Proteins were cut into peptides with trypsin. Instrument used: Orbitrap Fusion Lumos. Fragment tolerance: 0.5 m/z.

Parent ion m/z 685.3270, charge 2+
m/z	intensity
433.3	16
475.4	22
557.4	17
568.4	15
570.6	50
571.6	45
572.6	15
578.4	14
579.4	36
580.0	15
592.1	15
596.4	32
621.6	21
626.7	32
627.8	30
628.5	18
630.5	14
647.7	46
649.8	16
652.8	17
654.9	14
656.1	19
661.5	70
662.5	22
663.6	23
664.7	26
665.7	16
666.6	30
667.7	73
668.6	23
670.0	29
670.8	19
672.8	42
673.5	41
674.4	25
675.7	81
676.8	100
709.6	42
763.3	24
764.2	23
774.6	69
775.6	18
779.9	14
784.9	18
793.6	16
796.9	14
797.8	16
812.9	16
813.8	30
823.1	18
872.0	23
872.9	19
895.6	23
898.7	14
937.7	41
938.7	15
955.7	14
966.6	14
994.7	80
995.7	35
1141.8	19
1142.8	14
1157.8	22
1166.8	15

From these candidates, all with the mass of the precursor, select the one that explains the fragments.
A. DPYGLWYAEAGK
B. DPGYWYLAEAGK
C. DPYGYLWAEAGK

Answer: C

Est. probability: 99%
Labelled peaks: [(475.4, "y5"), (661.5, "y6"), (774.6, "y7"), (937.7, "y8"), (994.7, "y9"), (1157.8, "y10"), (579.4, "y10(2+)"), (433.3, "b4"), (596.4, "b5"), (709.6, "b6"), (895.6, "b7"), (966.6, "b8"), (1166.8, "b10"), (578.4, "b5-H2O"), (568.4, "a5"), (676.8, "p-H2O(2+)"), (662.5, "y6 M+1"), (775.6, "y7 M+1"), (938.7, "y8 M+1"), (995.7, "y9 M+1")]